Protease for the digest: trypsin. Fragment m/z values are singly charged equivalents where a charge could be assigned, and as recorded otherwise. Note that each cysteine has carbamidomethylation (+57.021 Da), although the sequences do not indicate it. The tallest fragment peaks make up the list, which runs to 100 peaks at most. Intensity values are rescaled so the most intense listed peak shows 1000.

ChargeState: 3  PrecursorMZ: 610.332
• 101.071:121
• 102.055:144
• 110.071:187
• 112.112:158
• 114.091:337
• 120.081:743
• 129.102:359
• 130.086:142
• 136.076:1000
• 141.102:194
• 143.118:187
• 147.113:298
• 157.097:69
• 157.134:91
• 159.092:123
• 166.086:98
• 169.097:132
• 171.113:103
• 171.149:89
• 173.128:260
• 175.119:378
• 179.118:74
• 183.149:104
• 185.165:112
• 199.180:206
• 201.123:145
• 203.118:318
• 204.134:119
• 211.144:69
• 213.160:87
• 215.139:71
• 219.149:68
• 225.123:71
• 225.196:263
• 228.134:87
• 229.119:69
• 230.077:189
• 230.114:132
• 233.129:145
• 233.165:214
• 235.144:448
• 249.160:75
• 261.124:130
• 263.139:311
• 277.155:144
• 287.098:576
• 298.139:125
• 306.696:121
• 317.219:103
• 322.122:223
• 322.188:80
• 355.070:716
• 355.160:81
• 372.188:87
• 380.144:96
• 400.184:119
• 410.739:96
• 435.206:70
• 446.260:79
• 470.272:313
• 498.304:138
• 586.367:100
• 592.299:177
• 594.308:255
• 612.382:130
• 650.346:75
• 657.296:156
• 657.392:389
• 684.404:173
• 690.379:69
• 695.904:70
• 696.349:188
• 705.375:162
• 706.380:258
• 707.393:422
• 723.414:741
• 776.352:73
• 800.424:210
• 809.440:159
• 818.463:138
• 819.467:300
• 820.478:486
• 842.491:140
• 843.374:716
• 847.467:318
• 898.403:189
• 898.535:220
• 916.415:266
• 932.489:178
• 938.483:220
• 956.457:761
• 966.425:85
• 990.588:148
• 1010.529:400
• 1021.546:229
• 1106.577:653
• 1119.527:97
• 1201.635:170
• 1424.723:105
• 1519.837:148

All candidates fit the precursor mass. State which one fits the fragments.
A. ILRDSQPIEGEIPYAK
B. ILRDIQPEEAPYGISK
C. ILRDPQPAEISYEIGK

ILRDPQPAEISYEIGK, listed as C. Matches among the b and y ions: 2 for A, 2 for B and 11 for C.

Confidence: 0.99
Labelled peaks:
101.071	imm Q
102.055	imm E
129.102	y_1-H2O
130.086	y_1-NH3
136.076	imm Y
147.113	y_1
199.180	a_2
204.134	y_2
298.139	int. PAE
317.219	y_3
380.144	int. SYE
410.739	b_7^2+
446.260	y_4
498.304	b_4
592.299	y_5-NH3
696.349	y_6
706.380	b_6-NH3
723.414	b_6
809.440	y_7
938.483	y_8
1106.577	y_10